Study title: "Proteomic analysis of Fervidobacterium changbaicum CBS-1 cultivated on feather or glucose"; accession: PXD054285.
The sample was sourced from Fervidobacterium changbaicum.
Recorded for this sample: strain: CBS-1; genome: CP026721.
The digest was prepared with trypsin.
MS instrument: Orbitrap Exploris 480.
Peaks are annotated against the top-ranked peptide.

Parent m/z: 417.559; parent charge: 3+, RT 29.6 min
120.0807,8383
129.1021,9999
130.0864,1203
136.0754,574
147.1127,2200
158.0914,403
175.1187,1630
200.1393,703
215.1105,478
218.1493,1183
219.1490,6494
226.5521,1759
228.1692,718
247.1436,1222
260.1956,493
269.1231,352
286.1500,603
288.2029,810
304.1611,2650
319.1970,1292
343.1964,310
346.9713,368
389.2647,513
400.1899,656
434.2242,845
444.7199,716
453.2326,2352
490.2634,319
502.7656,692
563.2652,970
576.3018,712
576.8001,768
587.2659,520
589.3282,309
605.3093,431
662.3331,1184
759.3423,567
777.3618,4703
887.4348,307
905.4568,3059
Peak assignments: y1 = 147.1127; y2 = 218.1493; y3 = 319.1970; y4 = 434.2242; y5 = 563.2652; y6 = 662.3331; y7 = 777.3618; y8 = 905.4568; y8^2 = 453.2326; y9^2 = 502.7656; y10^2 = 576.3018; b2 = 247.1436; b5 = 589.3282; y1-H2O = 129.1021; y1-NH3 = 130.0864; y2-H2O = 200.1393; y8-NH3^2 = 444.7199; a2 = 219.1490; VK internal = 228.1692; VKD internal = 343.1964; FVKD internal = 490.2634; immonium F = 120.0807; y10^2+i = 576.8001
Call: VFVKDVEDTAK
Conf.: 0.99
Elemental formula: C56H91N13O19
Calculated mass: 1249.6554 Da
Share of listed intensity explained: 79%
Backbone bonds with an ion: 10 of 10
Source protein: M42 family peptidase (CBS1_04255, A0ABX5QRF8)
Organism: Fervidobacterium changbaicum